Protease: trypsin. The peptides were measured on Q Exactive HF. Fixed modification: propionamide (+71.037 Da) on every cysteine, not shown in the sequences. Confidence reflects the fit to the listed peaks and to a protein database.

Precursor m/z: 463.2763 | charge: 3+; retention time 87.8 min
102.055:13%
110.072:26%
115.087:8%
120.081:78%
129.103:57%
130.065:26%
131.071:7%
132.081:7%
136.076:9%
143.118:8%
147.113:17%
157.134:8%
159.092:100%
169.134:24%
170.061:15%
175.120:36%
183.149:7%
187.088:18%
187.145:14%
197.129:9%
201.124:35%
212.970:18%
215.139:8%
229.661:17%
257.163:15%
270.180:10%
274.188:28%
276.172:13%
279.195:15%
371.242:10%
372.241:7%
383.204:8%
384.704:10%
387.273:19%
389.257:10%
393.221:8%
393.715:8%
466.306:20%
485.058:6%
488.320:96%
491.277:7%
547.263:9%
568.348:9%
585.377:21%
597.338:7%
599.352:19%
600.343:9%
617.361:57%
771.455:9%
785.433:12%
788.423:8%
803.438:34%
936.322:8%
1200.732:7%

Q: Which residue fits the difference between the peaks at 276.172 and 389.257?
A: They sit 113.085 apart, and that matches leucine or isoleucine (L/I) (residue mass 113.084).

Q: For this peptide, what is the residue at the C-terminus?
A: Arginine, written R.

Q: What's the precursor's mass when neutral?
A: 1386.807 Da, found by subtracting 1.00728 from the m/z and multiplying the difference by 3.

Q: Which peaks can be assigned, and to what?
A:
mz,ion
102.06,immonium E
120.08,immonium F
159.09,immonium W
169.13,internal-PV-CO
175.12,y_1
187.15,internal-TI-CO
197.13,internal-PV
215.14,internal-TI
257.16,y_2-NH3
274.19,y_2
276.17,b_2
371.24,b_3-H2O
387.27,y_3
389.26,b_3
393.22,y_6-H2O++
393.72,y_6-NH3++
488.32,y_4
491.28,y_8-H2O++
568.35,b_5-NH3
585.38,b_5
599.35,y_5-H2O
600.34,y_5-NH3
617.36,y_5
771.46,b_6
785.43,y_6-H2O
803.44,y_6

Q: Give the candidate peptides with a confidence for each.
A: FKLPVWETIVR (secure, 99%)

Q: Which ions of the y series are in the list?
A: y1, y2, y3, y4, y5 and y6.

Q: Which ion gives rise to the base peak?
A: The ion immonium W accounts for m/z 159.092: the immonium ion of tryptophan.

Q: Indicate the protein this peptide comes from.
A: AH receptor-interacting protein (AIP, Q7YRC1), residues 68 to 78.